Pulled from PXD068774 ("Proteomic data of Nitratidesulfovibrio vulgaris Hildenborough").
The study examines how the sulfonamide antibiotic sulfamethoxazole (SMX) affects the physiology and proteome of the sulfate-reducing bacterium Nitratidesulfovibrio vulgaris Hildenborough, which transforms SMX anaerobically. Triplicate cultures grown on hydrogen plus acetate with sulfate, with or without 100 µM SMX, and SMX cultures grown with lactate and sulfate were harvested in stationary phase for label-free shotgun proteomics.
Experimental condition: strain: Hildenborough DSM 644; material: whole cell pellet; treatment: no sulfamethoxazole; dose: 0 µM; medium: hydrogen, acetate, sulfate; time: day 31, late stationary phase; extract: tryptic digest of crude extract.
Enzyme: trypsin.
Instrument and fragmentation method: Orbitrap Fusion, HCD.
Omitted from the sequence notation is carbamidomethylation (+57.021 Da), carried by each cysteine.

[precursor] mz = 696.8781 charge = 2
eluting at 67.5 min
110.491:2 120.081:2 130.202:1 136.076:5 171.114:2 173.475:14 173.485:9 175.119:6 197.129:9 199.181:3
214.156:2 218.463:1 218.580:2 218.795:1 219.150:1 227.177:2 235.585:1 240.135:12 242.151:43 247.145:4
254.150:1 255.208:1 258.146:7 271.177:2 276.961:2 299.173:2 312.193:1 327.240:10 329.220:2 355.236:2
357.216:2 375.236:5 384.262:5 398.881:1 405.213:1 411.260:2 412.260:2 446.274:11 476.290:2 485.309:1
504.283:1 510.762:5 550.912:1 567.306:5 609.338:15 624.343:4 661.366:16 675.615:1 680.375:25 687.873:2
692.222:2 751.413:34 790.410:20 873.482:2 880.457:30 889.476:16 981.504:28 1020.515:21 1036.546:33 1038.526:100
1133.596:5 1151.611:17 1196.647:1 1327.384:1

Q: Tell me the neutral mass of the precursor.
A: (m/z − 1.00728) × 2 = 1391.742 Da.

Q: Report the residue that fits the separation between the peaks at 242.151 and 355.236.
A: The spacing of 113.085 matches leucine or isoleucine (L/I), whose residue mass is 113.084.

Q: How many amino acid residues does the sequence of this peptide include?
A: Its length is 14 residues.

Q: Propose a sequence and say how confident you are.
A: AGLLGTEAAYATVR
ID confidence: almost certain
Runners-up: -

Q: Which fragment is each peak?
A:
mz,ion
175.119,y(1)
375.236,y(3)
446.274,y(4)
609.338,y(5)
680.375,y(6)
751.413,y(7)
880.457,y(8)
981.504,y(9)
1038.526,y(10)
1151.611,y(11)
661.366,y(13)²⁺
242.151,b(3)
355.236,b(4)
412.260,b(5)
1020.515,y(10)-H2O
510.762,y(10)-H2O²⁺
1133.596,y(11)-H2O
567.306,y(11)-H2O²⁺
624.343,b(7)-H2O
214.156,a(3)
327.240,a(4)
384.262,a(5)
687.873,prec-H2O²⁺
171.114,internal GL
199.181,internal LL-CO
227.177,internal LL
136.076,immonium Y

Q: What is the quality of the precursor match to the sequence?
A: The expected m/z is 696.8777, making the error +0.6 ppm.